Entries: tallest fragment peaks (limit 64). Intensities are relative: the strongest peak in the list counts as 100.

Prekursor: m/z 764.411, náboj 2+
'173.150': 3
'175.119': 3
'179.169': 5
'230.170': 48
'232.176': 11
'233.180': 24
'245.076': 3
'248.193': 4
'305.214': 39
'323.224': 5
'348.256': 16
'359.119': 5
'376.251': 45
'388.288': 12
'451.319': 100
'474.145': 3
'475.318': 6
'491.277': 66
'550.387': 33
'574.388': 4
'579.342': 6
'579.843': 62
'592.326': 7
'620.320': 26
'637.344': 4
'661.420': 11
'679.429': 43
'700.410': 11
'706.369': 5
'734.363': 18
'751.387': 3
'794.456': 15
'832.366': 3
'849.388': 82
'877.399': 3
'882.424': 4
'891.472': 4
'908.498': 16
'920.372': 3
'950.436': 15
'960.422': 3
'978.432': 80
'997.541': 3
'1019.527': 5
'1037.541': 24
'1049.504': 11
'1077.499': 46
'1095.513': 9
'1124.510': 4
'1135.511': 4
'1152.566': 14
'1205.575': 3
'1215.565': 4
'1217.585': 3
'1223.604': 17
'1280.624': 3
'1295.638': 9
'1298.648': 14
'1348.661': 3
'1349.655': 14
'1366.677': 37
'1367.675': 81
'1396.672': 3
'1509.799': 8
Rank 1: [TMTpro]-ADENDEVK[TMTpro] 99%
Calculated mass: 1526.8073 Da | Bonds covered: 7 of 7 | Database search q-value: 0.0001 | Protein match: Golgin subfamily A member 2 (Golga2, Q921M4) | Position in protein: 988-995 | Protein's organism: Mus musculus | Measured neutral mass: 1526.807 Da | Residues the ladder does not order: none
Assigned peaks: 245.076 [int. DE], 305.214 [tag ion], 348.256 [a1], 359.119 [int. DEN], 376.251 [b1], 451.319 [y1], 474.145 [int. DEND], 491.277 [b2], 550.387 [y2], 592.326 [a3], 620.320 [b3], 661.420 [y3-H2O], 679.429 [y3], 706.369 [a4], 734.363 [b4], 794.456 [y4], 832.366 [b5-NH3], 849.388 [b5], 891.472 [y5-NH3], 908.498 [y5], 950.436 [a6], 960.422 [b6-H2O], 978.432 [b6], 1019.527 [y6-H2O], 1037.541 [y6], 1049.504 [a7], 1077.499 [b7], 1152.566 [y7]

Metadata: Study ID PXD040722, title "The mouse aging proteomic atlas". The sample was taken from Mus musculus. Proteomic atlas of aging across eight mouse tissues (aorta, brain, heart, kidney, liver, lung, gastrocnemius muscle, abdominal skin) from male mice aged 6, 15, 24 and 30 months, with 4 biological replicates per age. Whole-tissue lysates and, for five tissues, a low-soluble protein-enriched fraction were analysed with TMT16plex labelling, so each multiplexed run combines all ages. Sample conditions: strain: C57BL/6J; genotype: wild type; mixed in run: ages 6, 15, 24 and 30 months. The peptides result from digestion with trypsin. Instrument of acquisition: Orbitrap Fusion Lumos.